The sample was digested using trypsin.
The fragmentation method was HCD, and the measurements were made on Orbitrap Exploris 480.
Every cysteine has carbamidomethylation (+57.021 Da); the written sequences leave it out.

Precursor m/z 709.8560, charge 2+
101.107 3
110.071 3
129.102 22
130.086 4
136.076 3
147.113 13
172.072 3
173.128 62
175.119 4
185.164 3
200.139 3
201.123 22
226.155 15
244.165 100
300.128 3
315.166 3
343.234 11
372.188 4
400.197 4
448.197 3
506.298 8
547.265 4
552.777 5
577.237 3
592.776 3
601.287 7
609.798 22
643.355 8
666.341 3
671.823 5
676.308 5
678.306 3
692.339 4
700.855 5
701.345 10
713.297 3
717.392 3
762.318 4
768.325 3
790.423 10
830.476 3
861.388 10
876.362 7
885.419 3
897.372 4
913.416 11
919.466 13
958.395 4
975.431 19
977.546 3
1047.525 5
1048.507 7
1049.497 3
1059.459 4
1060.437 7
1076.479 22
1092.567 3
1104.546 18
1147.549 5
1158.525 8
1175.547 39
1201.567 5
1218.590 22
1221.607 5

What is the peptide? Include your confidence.
  SLNGQEFHYVPK, probability 99%

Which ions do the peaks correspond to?
y1+	147.113
y2+	244.165
y3+	343.234
y4+	506.298
y5+	643.355
y6+	790.423
y7+	919.466
y8+	1047.525
y9+	1104.546
y9++	552.777
y10+	1218.590
y10++	609.798
y11++	666.341
b2+	201.123
b3+	315.166
b4+	372.188
b8+	913.416
b9+	1076.479
b10+	1175.547
y1-H2O+	129.102
y1-NH3+	130.086
y2-H2O+	226.155
y10-NH3+	1201.567
y10-NH3++	601.287
b9-NH3+	1059.459
b10-NH3+	1158.525
a2+	173.128
a8+	885.419
a10+	1147.549
parent-H2O++	700.855
parent-NH3++	701.345
int NG	172.072
int NGQ	300.128
int HYV	400.197
int FHY	448.197
int FHYV	547.265
int EFHY	577.237
K immonium	101.107
H immonium	110.071
Y immonium	136.076